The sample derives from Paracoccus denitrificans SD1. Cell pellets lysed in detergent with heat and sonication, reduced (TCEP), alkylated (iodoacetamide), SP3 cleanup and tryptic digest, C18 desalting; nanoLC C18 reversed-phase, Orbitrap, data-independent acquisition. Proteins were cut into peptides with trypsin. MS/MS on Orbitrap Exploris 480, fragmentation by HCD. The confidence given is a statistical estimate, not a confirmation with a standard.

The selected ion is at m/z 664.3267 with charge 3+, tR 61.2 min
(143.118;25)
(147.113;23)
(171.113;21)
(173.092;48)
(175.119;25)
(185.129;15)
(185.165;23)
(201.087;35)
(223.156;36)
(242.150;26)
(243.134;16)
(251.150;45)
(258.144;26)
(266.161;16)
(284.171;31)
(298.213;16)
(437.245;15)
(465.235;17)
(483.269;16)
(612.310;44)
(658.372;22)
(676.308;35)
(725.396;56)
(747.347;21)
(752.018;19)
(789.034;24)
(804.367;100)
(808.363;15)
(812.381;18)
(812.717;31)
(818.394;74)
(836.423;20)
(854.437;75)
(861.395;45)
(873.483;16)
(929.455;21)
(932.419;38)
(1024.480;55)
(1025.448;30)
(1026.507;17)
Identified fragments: 143.118 [internal GL-CO] | 147.113 [y1] | 171.113 [internal GL] | 223.156 [a2] | 243.134 [internal LE] | 251.150 [b2] | 266.161 [y2-H2O] | 284.171 [y2] | 483.269 [y4] | 612.310 [y5] | 676.308 [b5] | 725.396 [y6] | 747.347 [b6] | 804.367 [b7] | 836.423 [y7-H2O] | 854.437 [y7]
Match: HLFYDAGYGLEIEQAHK (very high)
Modifications: none
Molecular formula: C92H131N23O27
Calculated monoisotopic mass: 1989.9585 Da
Precursor error: -0.1 ppm
Intensity explained: 46%
Cleavages seen: 10 of 16
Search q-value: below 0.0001
Protein match: Succinate dehydrogenase cytochrome b556 subunit (sdhC, Q59659)
Precursor neutral mass: 1989.958 Da